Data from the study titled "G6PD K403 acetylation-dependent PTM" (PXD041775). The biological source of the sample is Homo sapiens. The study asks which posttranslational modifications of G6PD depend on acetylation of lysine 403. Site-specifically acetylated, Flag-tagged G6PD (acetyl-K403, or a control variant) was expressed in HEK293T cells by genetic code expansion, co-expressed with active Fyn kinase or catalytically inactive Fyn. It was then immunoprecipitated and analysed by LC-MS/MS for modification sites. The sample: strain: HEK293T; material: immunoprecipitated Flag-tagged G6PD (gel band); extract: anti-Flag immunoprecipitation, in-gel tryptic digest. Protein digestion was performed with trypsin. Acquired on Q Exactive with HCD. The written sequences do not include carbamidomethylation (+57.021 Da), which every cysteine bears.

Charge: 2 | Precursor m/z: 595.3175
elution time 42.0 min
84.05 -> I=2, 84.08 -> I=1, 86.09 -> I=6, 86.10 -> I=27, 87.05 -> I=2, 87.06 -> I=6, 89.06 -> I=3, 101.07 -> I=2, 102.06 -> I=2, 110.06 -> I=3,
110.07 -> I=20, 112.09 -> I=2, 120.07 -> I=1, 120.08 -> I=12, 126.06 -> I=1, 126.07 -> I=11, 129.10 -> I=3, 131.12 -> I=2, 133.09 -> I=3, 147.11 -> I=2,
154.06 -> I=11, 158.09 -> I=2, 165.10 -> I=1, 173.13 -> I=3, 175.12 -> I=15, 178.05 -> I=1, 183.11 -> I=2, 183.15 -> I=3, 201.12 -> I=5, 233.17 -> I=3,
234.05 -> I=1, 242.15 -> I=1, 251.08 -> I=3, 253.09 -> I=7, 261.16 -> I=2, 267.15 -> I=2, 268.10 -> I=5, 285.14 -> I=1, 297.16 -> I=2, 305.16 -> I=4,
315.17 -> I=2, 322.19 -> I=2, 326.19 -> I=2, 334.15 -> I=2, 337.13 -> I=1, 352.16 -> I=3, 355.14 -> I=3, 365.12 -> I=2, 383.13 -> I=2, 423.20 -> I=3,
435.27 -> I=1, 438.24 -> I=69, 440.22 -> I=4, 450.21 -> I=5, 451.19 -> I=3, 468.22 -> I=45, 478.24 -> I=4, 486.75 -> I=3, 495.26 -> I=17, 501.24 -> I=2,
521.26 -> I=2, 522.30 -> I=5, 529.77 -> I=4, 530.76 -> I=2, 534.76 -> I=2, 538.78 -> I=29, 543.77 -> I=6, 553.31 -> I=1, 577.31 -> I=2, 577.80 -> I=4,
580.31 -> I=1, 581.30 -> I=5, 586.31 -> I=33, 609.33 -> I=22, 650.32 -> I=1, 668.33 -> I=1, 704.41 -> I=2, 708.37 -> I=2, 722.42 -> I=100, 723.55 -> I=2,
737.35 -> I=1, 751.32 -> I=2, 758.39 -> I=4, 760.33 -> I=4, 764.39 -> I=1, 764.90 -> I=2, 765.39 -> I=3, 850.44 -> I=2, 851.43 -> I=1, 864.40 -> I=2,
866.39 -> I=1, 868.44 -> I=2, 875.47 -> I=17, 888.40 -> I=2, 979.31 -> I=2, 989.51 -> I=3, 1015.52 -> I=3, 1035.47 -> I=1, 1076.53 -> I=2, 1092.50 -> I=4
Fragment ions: imm L/I = 86.10 | imm H = 110.07 | imm F = 120.08 | y1-NH3 = 158.09 | a2 = 173.13 | y1 = 175.12 | b2-H2O = 183.11 | b2 = 201.12 | int. LF = 261.16 | int. NH(ox) = 268.10 | b3-H2O = 297.16 | y2-NH3 = 305.16 | b3 = 315.17 | y2 = 322.19 | int. SNH(ox)-H2O = 337.13 | int. SNH(ox) = 355.14 | y3 = 435.27 | y7²⁺ = 438.24 | a4 = 440.22 | b4-H2O = 450.21 | b4-NH3 = 451.19 | b4 = 468.22 | y8-NH3²⁺ = 486.75 | y8²⁺ = 495.26 | y4 = 522.30 | y9-H2O²⁺ = 529.77 | y9²⁺ = 538.78 | a5 = 553.31 | b5 = 581.30 | p-H2O²⁺ = 586.31 | y5 = 609.33 | b6-H2O = 650.32 | b6 = 668.33 | y6-H2O = 704.41 | y6 = 722.42 | b7-H2O = 737.35 | b8-H2O = 850.44 | b8-NH3 = 851.43 | b8 = 868.44 | y7 = 875.47 | y8 = 989.51 | b9 = 1015.52 | y9 = 1076.53
Interpretation: LSNH(ox)ISSLFR, probability 0.90
Modifications: oxidation on H4
Formula: C52H84N16O16
Calculated mass: 1188.6251 Da
Precursor mass error: -3.9 ppm
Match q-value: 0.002
Protein's organism: Homo sapiens